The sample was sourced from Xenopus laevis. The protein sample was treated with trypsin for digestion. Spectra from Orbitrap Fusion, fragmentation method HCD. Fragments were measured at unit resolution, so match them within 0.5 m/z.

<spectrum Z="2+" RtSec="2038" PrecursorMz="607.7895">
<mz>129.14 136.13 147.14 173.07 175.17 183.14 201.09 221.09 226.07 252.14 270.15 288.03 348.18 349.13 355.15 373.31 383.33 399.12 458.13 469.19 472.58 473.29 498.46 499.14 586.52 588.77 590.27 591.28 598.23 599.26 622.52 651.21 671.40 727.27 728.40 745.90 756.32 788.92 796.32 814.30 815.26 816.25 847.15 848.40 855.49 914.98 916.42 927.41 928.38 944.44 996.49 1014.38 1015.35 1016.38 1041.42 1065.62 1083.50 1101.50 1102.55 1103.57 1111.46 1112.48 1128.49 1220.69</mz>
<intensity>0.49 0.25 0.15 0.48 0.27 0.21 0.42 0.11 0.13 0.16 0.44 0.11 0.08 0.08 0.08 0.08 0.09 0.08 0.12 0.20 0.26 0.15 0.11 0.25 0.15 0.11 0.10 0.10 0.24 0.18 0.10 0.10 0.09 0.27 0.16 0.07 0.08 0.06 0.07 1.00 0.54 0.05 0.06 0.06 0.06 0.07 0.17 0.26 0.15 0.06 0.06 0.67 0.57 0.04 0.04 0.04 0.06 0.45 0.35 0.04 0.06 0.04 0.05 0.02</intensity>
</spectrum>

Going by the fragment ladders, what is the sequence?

The precursor ion at m/z 607.7895 carries charge 2+, so its neutral mass is 1213.564 Da.

With water plus a proton (19.018) as the starting point, the y ladder from the C-terminus reads:
y1 175.17: +156.15 = R
y3 469.19: +294.02 = maybe F + F, or F + M(+15.99), or M + Y, or M(+15.99) + M(+15.99); order not shown
y4 598.23: +129.04 = E
y5 727.27: +129.04 = E
y6 814.30: +87.03 = S
y7 927.41: +113.11 = L/I
y8 1014.38: +86.97 = S
y9 1101.50: +87.12 = S
The gap from the last y ion to the whole peptide (MH+) is 113.07, which corresponds to L/I

b ions, from the N-terminus, starting at a proton (1.007):
b2 201.09: +200.08 = maybe A + E, or C + P, or L/I + S, or T + V; order not shown
b3 288.03: +86.94 = S

Sequence with mass gaps: LSSLSEE[294.02 Da]R. Read L as L or I.

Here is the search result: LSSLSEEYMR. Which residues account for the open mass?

YM accounts for the 294.02 gap (calc. 294.104).
The whole peptide comes to 1213.565 Da, against 1213.564 measured.

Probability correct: 99%
Annotated peaks: immonium Y = 136.13 | a2 = 173.07 | y1 = 175.17 | b2-H2O = 183.14 | b2 = 201.09 | b3-H2O = 270.15 | b3 = 288.03 | y5-H2O^2+ = 355.15 | a4 = 373.31 | b4-H2O = 383.33 | y3 = 469.19 | y4 = 598.23 | y5 = 727.27 | y5 isotope = 728.40 | y6-H2O = 796.32 | y6 = 814.30 | y6 isotope = 815.26 | y7 = 927.41 | y7 isotope = 928.38 | y8-H2O = 996.49 | y8 = 1014.38 | y9-H2O = 1083.50 | y9 = 1101.50 | y9 isotope = 1102.55